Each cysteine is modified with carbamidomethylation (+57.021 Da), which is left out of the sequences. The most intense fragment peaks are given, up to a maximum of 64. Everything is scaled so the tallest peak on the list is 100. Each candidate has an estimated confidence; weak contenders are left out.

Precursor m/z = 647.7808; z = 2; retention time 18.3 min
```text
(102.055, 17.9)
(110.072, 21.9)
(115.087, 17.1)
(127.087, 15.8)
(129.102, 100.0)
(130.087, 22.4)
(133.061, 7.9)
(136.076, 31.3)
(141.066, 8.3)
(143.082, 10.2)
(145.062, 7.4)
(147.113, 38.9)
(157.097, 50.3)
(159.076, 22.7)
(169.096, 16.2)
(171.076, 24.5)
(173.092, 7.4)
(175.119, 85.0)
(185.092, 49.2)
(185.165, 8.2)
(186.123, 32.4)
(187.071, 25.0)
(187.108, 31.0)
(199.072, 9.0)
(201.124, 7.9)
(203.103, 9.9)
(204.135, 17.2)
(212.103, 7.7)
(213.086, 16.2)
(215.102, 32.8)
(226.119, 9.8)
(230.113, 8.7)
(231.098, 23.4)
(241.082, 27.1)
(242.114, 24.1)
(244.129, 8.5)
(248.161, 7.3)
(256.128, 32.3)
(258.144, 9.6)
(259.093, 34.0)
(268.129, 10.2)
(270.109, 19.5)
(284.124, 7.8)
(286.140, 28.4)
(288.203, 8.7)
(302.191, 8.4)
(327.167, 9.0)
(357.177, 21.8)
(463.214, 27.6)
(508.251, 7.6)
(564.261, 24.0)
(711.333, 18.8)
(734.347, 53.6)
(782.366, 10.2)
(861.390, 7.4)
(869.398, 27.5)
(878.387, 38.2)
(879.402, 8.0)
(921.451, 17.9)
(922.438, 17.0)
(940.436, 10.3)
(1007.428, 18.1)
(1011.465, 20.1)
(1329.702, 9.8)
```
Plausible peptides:
1. GETEGSPEFADR	99%
Mods: none; Elemental formula: C53H79N15O23; Theoretical neutral mass: 1293.5473 Da; Cleavages seen: 4 of 11; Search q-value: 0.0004; Protein match: Glycosyl transferase CAP10 domain-containing protein (PHATRDRAFT_44629, B7FUQ9); Location: 142-153; Precursor neutral mass: 1293.547 Da; Residues whose order the peaks leave open: G1-E2, T3-S6, P7-E8, F9-D11
Assigned peaks: y1 (175.119), y4 (508.251), y6 (734.347), b2 (187.071), b3-H2O (270.109), a2 (159.076), int GSP (242.114), E immonium (102.055)

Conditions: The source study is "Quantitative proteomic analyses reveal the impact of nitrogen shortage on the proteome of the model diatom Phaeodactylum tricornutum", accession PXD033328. The sample analysed here came from Phaeodactylum tricornutum. The study provides a reference proteome of the model diatom Phaeodactylum tricornutum under nitrogen shortage. Cells were grown for 7 days in triplicate flasks in nitrogen-rich (10N10P) or nitrate-free (00N10P) artificial seawater medium, and proteomes were compared by label-free quantitative proteomics. The peptides come from proteins digested with trypsin. Instrument = Q Exactive HF; fragmentation = HCD.